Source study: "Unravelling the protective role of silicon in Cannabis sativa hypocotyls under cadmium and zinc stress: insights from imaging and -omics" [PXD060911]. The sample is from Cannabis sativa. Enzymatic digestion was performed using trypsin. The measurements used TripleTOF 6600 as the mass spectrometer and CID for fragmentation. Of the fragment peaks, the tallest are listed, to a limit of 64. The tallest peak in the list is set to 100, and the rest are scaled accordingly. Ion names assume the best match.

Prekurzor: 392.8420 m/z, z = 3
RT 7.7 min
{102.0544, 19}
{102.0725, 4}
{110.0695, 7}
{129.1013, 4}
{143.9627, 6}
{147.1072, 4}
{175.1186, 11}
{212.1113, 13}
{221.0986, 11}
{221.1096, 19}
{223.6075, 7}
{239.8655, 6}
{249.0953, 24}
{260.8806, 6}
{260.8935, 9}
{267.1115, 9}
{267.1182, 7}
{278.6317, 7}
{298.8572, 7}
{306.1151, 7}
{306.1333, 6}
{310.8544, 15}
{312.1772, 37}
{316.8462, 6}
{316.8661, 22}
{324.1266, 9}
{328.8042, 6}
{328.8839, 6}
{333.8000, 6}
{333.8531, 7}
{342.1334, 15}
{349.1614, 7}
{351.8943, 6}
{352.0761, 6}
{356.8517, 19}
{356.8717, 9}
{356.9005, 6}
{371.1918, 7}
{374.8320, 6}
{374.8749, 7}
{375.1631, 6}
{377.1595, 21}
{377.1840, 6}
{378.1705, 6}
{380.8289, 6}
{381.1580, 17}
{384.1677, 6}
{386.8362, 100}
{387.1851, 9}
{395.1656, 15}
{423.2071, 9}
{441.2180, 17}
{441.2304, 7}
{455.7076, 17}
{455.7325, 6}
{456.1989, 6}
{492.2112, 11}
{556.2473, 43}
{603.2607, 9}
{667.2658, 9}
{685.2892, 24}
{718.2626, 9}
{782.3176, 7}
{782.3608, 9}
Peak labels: {"y1 +R": 175.1186, "y2 +H": 312.1772, "y3 +E": 441.2180, "y3++": 221.1096, "y4 +D": 556.2473, "y4++": 278.6317, "y5 +E": 685.2892, "y8++ +GAP": 455.7076, "b2 +EH": 267.1115, "b3 +G": 324.1266, "b4 +A": 395.1656, "b5 +P": 492.2112, "y3-H2O": 423.2071, "y3-H2O++": 212.1113, "b2-H2O": 249.0953, "b3-H2O": 306.1151, "b4-H2O": 377.1595, "b6-H2O": 603.2607, "a1": 102.0544, "p-H2O+++": 386.8362, "imm H": 110.0695}
Ranked matches:
- EHGAPEDEHR	99%
Formula: C47H69N17O19 | Monoisotopic mass: 1175.4956 Da | Matched intensity: 56% | Bonds covered: 8 of 9 | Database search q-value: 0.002 | Observed mass: 1175.504 Da | Order not shown by the fragments: E1-H2